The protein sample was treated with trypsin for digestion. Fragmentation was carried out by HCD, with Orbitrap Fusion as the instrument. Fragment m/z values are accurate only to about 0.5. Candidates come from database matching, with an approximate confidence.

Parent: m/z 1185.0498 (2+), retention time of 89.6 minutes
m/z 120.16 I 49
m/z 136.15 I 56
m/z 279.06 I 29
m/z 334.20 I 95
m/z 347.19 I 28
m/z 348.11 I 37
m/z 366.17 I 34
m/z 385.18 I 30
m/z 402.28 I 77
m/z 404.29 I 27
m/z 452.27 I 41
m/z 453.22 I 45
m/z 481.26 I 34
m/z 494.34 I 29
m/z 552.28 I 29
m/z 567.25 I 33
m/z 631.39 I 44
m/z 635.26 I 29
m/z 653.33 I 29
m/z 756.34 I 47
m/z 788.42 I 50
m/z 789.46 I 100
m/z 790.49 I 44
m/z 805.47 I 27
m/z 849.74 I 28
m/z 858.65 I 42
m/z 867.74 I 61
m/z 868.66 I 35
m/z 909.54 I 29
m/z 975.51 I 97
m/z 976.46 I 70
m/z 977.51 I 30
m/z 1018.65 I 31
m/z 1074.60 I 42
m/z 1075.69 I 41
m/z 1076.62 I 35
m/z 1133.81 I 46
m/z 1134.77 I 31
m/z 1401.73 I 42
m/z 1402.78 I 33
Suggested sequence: FADFATQ(+0.98)DAPTEVWGTHFTAR - 55%; or FADFATQDAPTEVWGTHFTAR selected as M+1 - 35%
The extra dalton could be deamidation or an isotope peak.
Observed mass: 2368.085 Da
Assignments (best match):
b3 334.20
y3 347.19
a4 453.22
b4 481.26
y4 494.34
b5 552.28
y5 631.39
b6-H2O 635.26
b6 653.33
y7 789.46
y7 M+1 790.49
y16^2 909.54
y8 975.51
y8 M+1 976.46
y18^2 1018.65
y9 1074.60
y12 1401.73
y12 M+1 1402.78